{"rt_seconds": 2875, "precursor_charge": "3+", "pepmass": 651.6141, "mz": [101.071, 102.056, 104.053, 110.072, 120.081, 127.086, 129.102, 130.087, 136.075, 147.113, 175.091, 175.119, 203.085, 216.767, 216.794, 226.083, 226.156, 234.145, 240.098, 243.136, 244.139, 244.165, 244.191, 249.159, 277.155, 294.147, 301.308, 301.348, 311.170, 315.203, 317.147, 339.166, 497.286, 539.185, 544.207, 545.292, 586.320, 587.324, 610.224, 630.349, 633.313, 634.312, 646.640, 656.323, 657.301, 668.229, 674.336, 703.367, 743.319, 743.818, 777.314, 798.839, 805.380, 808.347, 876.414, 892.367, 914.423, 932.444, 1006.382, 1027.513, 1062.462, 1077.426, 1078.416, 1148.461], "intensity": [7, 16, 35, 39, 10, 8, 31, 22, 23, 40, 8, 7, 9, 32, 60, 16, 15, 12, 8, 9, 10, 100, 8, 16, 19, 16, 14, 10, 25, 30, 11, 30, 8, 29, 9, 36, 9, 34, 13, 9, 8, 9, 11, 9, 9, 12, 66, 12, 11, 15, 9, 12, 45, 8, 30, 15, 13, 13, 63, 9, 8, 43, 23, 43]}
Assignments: 101.071 is immonium Q; 102.056 is immonium E; 104.053 is immonium M; 110.072 is immonium H; 129.102 is y1-H2O; 130.087 is y1-NH3; 147.113 is y1; 175.091 is int(AM-CO); 203.085 is int(AM); 226.083 is b2; 226.156 is y2-H2O; 243.136 is int(LE); 244.165 is y2; 311.170 is a3; 315.203 is y3; 339.166 is b3; 545.292 is y5; 656.323 is y6-H2O; 657.301 is y12++; 674.336 is y6; 743.319 is y14++; 743.818 is y14++ isotope; 777.314 is b7; 798.839 is y15-H2O++; 805.380 is y7; 876.414 is y8; 1006.382 is b9; 1077.426 is b10; 1148.461 is b11
Possible peptides:
- [Gln->pyro-Glu]-QNLEGDHNDAAMETEAPK - firm
Modifications: cyclisation to pyroglutamate on the N-terminus
Chemical formula: C79H121N23O33S
Mass error: -0.7 ppm
Explained intensity: 62%
Bonds covered: 13 of 17
From protein: Heat shock 70 kDa protein 4L (Hspa4l, P48722)
Residues: 501-518
Species: Mus musculus
Measured neutral mass: 1951.820 Da

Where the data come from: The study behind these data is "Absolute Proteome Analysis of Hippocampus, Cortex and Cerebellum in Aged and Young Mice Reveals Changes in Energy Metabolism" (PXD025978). Sampled organism(s): Mus musculus. Protein cleavage by trypsin. Fragmentation: HCD; instrument: Q Exactive HF.